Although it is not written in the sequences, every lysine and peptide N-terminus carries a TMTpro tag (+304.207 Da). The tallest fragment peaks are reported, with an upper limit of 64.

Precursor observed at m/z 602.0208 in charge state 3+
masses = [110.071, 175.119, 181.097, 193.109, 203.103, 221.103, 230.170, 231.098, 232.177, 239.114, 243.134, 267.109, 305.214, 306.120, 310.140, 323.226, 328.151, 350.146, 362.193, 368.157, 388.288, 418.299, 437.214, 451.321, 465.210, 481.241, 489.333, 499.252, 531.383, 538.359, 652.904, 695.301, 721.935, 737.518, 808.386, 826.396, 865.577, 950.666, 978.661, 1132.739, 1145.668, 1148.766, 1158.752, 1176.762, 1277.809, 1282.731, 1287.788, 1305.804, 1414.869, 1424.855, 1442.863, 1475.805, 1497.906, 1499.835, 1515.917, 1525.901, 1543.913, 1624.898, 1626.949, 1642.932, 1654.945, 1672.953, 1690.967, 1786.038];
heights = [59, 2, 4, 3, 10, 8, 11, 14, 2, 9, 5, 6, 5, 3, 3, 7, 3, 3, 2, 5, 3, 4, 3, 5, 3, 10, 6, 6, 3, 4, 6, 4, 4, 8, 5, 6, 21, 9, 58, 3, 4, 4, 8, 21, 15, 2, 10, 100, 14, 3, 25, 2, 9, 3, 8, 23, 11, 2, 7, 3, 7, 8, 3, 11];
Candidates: {"KQLPTEHTEL": 0.99}
Formula: C68[13C]14H136N16[15N]4O24 | Precursor mass error: +1.0 ppm | Protein: Carboxylesterase 1E (Ces1e, Q64176) | Residues: 553-562 | Organism: Mus musculus | Observed mass: 1803.041 Da
Peak annotations: 110.071 (imm H) | 203.103 (TE-CO internal) | 221.103 (HT-H2O internal) | 231.098 (TE internal) | 239.114 (HT internal) | 243.134 (y2-H2O) | 267.109 (EH internal) | 305.214 (cleaved tag) | 310.140 (PTE-H2O internal) | 328.151 (PTE internal) | 350.146 (TEH-H2O internal) | 362.193 (y3) | 368.157 (TEH internal) | 465.210 (PTEH internal) | 481.241 (y4-H2O) | 499.252 (y4) | 538.359 (b4²⁺) | 695.301 (PTEHTE internal) | 721.935 (b7²⁺) | 737.518 (b1) | 808.386 (y7-H2O) | 826.396 (y7) | 865.577 (b2) | 950.666 (a3) | 978.661 (b3) | 1148.766 (a5) | 1158.752 (b5-H2O) | 1176.762 (b5) | 1277.809 (a6) | 1287.788 (b6-H2O) | 1305.804 (b6) | 1414.869 (a7) | 1424.855 (b7-H2O) | 1442.863 (b7) | 1515.917 (a8) | 1525.901 (b8-H2O) | 1543.913 (b8) | 1654.945 (b9-H2O) | 1672.953 (b9)

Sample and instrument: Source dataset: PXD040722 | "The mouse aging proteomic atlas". The sample was taken from Mus musculus. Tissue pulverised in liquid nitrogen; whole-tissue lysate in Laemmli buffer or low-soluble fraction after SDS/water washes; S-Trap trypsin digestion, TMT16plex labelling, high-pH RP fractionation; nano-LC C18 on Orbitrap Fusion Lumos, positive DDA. Sample conditions: strain: C57BL/6J; genotype: wild type; mixed in run: ages 6, 15, 24 and 30 months. Cleavage enzyme: trypsin. Instrument used: Orbitrap Fusion Lumos.